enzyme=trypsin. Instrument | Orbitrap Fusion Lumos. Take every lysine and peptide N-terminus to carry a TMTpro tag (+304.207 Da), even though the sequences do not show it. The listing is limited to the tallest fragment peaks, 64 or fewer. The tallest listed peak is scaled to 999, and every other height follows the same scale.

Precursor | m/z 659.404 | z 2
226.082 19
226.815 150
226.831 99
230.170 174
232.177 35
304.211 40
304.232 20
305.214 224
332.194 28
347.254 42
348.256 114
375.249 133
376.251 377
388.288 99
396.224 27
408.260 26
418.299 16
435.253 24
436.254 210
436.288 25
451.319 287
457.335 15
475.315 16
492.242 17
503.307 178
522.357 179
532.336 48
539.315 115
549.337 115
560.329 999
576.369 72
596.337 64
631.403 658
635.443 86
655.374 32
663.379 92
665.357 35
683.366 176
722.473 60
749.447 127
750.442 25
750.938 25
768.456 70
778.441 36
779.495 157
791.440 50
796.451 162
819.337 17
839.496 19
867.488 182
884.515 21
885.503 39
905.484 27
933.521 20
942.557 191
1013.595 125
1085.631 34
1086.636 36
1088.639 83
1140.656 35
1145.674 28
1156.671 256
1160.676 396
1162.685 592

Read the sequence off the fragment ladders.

For the precursor at m/z 659.404 in charge state 2+, the neutral mass is 1316.793 Da.

From the C-terminus, the y series, with water plus one proton (19.018) as its origin:
y1 451.319: +432.301 = K(+304.21)
y2 522.357: +71.038 = A
y3 635.443: +113.086 = L/I
y4 722.473: +87.030 = S
y5 779.495: +57.022 = G
y6 942.557: +163.062 = Y
What remains between the final y ion and the whole peptide (MH+)? 375.24 = A with the terminal +304.21

Start at 1.007 (a proton) and follow the b series from the N-terminus:
b1 376.251: +375.244 = A with the terminal +304.21
b2 539.315: +163.064 = Y
b3 596.337: +57.022 = G
b4 683.366: +87.029 = S
b5 796.451: +113.085 = L/I
b6 867.488: +71.037 = A
How far from the last b ion to MH+ minus water? 432.30 = K(+304.21)

So the match is AYGSLAK, and its mass works out to 1316.795 Da. These steps cannot tell L from I.

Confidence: 0.99
Ion assignments:
* 376.251 = b_1
* 451.319 = y_1
* 305.214 = intact tag
* 942.557 = y_6
* 867.488 = b_6
* 522.357 = y_2
* 683.366 = b_4
* 796.451 = b_5
* 779.495 = y_5
* 539.315 = b_2
* 348.256 = a_1
* 635.443 = y_3
* 768.456 = a_5
* 596.337 = b_3
* 722.473 = y_4
* 778.441 = b_5-18
* 665.357 = b_4-18
* 655.374 = a_4
* 839.496 = a_6
Probably mixed in: MINQNETMTSKPNSK, 4+, precursor 659.61. Ions: b_2 549.337, b_3 663.379, y_4 749.447, b_4 791.440, b_5 905.484